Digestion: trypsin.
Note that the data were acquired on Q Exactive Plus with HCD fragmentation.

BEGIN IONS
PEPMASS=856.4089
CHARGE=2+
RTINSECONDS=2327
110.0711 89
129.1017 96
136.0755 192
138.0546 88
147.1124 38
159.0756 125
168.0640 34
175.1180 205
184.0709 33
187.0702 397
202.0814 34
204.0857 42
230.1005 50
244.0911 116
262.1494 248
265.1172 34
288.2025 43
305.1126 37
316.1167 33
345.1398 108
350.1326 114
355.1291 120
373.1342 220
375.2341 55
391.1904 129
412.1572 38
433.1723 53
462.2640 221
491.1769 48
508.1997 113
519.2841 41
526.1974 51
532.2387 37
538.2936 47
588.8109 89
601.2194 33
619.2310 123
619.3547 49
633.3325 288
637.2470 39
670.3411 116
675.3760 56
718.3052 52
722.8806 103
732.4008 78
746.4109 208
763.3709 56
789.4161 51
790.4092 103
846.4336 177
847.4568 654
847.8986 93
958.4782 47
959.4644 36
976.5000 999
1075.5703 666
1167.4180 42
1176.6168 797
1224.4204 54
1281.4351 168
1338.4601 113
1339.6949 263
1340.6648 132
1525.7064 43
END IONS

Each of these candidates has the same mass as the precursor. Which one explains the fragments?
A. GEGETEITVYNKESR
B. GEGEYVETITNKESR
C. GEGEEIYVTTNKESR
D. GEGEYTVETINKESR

Option: D; peptide: GEGEYTVETINKESR. The b and y ions that match come to 11 for A, 14 for B, 11 for C and 18 for D.

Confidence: 99%
Interpreted peaks:
y1	175.1180
y2	262.1494
y3	391.1904
y4	519.2841
y5	633.3325
y6	746.4109
y7	847.4568
y8	976.5000
y9	1075.5703
y9++	538.2936
y10	1176.6168
y10++	588.8109
y11++	670.3411
y13++	763.3709
b2	187.0702
b3	244.0911
b4	373.1342
b6	637.2470
y8-H2O	958.4782
y8-NH3	959.4644
b6-H2O	619.2310
b7-H2O	718.3052
a2	159.0756
a4	345.1398
precursor-NH3++	847.8986
internal YT	265.1172
internal GEY	350.1326
imm(Y)	136.0755